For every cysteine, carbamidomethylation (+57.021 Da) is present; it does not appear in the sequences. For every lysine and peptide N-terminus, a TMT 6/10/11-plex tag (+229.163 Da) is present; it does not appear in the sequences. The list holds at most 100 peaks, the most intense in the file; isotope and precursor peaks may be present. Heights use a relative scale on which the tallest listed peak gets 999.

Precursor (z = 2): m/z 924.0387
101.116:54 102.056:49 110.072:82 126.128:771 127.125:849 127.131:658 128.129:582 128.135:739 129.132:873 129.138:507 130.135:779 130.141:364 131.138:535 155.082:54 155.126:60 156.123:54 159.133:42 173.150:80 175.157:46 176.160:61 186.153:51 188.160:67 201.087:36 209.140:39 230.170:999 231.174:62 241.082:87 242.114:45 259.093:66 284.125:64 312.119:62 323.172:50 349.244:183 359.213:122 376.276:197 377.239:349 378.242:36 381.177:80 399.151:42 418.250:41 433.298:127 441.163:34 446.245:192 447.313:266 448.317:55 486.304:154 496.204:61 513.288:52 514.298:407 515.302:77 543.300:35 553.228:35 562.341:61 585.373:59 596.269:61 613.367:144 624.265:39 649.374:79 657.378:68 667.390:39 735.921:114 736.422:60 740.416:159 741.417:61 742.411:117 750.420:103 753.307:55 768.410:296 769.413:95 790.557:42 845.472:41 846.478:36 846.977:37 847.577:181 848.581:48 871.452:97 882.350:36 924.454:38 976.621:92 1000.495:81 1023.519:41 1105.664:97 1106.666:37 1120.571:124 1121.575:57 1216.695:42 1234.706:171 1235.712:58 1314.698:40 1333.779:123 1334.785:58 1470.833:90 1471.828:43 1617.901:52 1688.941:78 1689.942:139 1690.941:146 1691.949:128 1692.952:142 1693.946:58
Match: FHVEEEGKGK
Confidence: very strong, 99%
PTMs: only the fixed ones; Precursor mass error: +3.8 ppm; Intensity explained: 72%; Cleavages seen: 9 of 9; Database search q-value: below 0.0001; Observed mass: 1846.063 Da
What each peak is: y1 +K at 376.276, y2 +G at 433.298, y3 +K at 790.557, y4 +G at 847.577, y5 +E at 976.621, y6 +E at 1105.664, y7 +E at 1234.706, y8 +V at 1333.779, y8²⁺ at 667.390, y9 +H at 1470.833, y9²⁺ at 735.921, b1 +F at 377.239, b2 +H at 514.298, b3 +V at 613.367, b4 +E at 742.411, b5 +E at 871.452, b6 +E at 1000.495, y7-H2O at 1216.695, a1 at 349.244, a2 at 486.304, a3 at 585.373, immonium E at 102.056, immonium H at 110.072, whole tag at 230.170, reporter ion at 126.128, reporter ion at 127.125, reporter ion at 127.131, reporter ion at 128.129, reporter ion at 128.135, reporter ion at 129.132, reporter ion at 129.138, reporter ion at 130.135, reporter ion at 130.141, reporter ion at 131.138, whole tag 13C at 231.174, b1 13C at 378.242, b2 13C at 515.302, y9²⁺ 13C at 736.422, y4 13C at 848.581, y6 13C at 1106.666, y7 13C at 1235.712, y8 13C at 1334.785, y9 13C at 1471.828

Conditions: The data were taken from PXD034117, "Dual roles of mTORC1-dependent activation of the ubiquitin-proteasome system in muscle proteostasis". Organism: Mus musculus. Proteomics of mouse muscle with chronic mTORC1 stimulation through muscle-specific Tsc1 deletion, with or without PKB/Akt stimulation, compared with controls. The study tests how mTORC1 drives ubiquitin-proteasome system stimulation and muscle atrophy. Experimental condition: material: skeletal muscle. Peptides were generated by digestion with trypsin. For these measurements the instrument was Q Exactive HF.